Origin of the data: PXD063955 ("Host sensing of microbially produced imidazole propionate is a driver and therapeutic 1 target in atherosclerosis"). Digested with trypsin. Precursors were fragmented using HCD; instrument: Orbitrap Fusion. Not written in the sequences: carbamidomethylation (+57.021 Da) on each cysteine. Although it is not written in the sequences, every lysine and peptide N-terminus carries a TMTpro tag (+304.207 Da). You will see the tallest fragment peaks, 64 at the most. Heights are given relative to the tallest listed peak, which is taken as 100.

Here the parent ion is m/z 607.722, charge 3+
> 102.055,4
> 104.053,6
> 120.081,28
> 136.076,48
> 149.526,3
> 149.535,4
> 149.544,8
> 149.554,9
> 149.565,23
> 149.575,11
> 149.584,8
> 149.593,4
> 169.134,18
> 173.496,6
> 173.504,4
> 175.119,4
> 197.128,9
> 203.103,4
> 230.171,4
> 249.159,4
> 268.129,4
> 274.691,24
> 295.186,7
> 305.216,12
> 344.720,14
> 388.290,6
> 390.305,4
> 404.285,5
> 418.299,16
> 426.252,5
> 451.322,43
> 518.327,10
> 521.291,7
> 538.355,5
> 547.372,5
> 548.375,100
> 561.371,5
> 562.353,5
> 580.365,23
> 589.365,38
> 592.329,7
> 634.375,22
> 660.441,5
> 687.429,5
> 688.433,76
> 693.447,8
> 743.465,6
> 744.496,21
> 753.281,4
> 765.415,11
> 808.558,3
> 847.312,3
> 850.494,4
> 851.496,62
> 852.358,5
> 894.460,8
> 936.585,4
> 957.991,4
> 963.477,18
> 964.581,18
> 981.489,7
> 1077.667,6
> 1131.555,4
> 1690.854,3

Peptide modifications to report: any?
Modifications to report: none.

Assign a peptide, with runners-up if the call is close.
#1 VNAVYLLPVPK [0.99]

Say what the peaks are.
136.076 Y immonium
169.134 int(PV-28)
197.128 int(PV)
274.691 y2^2+
305.216 tag ion
404.285 b1
451.322 y1
518.327 b2
548.375 y2
561.371 a3
589.365 b3
660.441 a4
688.433 b4
744.496 y4
851.496 b5
936.585 a6
964.581 b6
1077.667 b7

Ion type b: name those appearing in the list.
b1, b2, b3, b4, b5, b6 and b7.

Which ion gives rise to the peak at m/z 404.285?
The peak at m/z 404.285 is assigned to b1, which represents the first residue (V), charge 1+.

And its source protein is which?
Probable helicase with zinc finger domain (Helz, Q6DFV5), residues 531 to 541.

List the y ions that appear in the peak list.
y1, y2 and y4.